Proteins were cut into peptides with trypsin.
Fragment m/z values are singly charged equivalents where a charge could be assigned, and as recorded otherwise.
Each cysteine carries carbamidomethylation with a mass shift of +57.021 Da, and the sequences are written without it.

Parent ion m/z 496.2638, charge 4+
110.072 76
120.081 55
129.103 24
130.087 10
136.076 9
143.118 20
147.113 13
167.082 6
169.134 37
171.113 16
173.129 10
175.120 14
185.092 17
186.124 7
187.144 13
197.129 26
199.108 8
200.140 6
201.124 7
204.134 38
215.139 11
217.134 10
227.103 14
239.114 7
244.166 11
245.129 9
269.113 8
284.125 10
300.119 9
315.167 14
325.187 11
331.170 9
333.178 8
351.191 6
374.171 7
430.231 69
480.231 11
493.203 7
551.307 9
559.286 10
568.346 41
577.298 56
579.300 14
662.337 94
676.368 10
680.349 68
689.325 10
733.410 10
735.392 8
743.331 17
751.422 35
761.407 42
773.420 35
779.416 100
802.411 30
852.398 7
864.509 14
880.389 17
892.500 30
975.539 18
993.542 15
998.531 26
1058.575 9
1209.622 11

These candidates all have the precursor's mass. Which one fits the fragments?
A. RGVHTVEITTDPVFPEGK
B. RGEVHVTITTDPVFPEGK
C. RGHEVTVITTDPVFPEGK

Option: C; peptide: RGHEVTVITTDPVFPEGK.

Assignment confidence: high
Explained peaks: {"imm H": 110.072, "imm F": 120.081, "y1-H2O": 129.103, "y1-NH3": 130.087, "y1": 147.113, "internal PV-CO": 169.134, "internal VT-CO": 173.129, "y2-H2O": 186.124, "internal IT-CO": 187.144, "internal PV": 197.129, "internal PE-CO": 199.108, "internal VT": 201.124, "y2": 204.134, "internal IT": 215.139, "internal FP-CO": 217.134, "internal PE": 227.103, "internal FP": 245.129, "internal PEG": 284.125, "y3-H2O": 315.167, "y3": 333.178, "b3": 351.191, "internal FPE": 374.171, "y4": 430.231, "b4": 480.231, "a5": 551.307, "y5-H2O": 559.286, "y5": 577.298, "b5": 579.300, "b6-H2O": 662.337, "y6": 676.368, "b6": 680.349, "a7": 751.422, "b7-H2O": 761.407, "y7": 773.420, "b7": 779.416, "a8": 864.509, "b8": 892.500, "b9-H2O": 975.539, "b9": 993.542, "b11": 1209.622}